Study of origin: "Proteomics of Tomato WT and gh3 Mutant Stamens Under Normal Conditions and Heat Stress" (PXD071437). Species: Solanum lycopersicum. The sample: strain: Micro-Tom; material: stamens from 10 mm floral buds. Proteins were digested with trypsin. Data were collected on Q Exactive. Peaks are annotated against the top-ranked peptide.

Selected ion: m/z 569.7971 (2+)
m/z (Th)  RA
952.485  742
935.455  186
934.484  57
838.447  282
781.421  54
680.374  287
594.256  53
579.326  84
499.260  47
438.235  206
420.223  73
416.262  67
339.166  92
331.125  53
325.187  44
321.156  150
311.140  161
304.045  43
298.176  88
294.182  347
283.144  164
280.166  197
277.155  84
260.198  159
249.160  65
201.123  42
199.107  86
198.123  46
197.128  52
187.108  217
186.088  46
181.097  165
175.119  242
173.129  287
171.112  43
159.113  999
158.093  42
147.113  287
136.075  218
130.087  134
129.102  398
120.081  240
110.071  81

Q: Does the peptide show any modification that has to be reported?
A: None.

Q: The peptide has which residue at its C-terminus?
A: It is arginine (R).

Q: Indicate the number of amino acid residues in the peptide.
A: Number of residues: 11.

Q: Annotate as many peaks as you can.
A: 175.119: y1 | 416.262: y4 | 579.326: y5 | 680.374: y6 | 781.421: y7 | 838.447: y8 | 952.485: y9 | 187.108: b2 | 158.093: y1-NH3 | 935.455: y9-NH3 | 159.113: a2 | 171.112: int(GL) | 136.075: immonium Y

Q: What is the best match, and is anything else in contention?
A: SVNGTTYAGLR, 99%

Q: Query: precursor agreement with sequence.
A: The deviation from the calculated m/z of 569.7962 is +1.6 ppm.

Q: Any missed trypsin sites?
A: No.

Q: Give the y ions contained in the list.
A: y1, y4, y5, y6, y7, y8 and y9.